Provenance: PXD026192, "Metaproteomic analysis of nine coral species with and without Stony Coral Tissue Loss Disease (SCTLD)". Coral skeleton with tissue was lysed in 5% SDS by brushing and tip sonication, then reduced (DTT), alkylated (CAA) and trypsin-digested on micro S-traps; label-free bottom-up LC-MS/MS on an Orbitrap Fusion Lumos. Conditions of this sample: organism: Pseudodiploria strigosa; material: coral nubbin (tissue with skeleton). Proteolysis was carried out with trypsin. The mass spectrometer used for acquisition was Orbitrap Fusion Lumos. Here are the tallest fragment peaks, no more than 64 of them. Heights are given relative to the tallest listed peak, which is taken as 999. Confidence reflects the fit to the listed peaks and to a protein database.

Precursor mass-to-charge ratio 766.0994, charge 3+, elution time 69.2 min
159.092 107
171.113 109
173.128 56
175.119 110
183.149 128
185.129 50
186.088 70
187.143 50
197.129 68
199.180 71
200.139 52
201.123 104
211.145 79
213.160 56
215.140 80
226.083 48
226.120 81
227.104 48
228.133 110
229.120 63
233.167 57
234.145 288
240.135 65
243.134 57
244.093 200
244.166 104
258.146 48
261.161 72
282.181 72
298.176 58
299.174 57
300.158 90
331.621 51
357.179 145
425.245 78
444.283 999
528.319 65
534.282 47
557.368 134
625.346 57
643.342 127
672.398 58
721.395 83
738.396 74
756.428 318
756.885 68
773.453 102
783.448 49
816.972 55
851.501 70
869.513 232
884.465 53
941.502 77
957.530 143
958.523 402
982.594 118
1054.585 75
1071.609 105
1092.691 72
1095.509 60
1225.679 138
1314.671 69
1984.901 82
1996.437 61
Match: ANKTLDIILNEIGQTN(+0.98)IPISK - near certain
Mods: deamidation on N16 | Elemental formula: C101H174N26O34 | Calculated monoisotopic mass: 2295.2686 Da | Matched intensity: 70% | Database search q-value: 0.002
Peak identities: y4 = 444.283 | y9 = 958.523 | b7 = 756.428 | y2 = 234.145 | b8 = 869.513 | NE internal = 244.093 | LNE internal = 357.179 | b11 = 1225.679 | y5 = 557.368 | IP-CO internal = 183.149 | b6 = 643.342 | b9 = 982.594 | LN internal = 228.133 | IG internal = 171.113 | y10 = 1071.609 | IS internal = 201.123 | EIG internal = 300.158 | TL internal = 215.140 | IP internal = 211.145 | y9-NH3 = 941.502 | y10-NH3 = 1054.585 | b8-H2O = 851.501 | b2 = 186.088 | TL-H2O internal = 197.129 | b5 = 528.319 | LD internal = 229.120 | y6 = 672.398 | PIS internal = 298.176 | EI internal = 243.134 | IGQ internal = 299.174 | IS-CO internal = 173.128 | y8-NH3 = 884.465 | LN-CO internal = 200.139 | TL-CO internal = 187.143 | NE-H2O internal = 226.083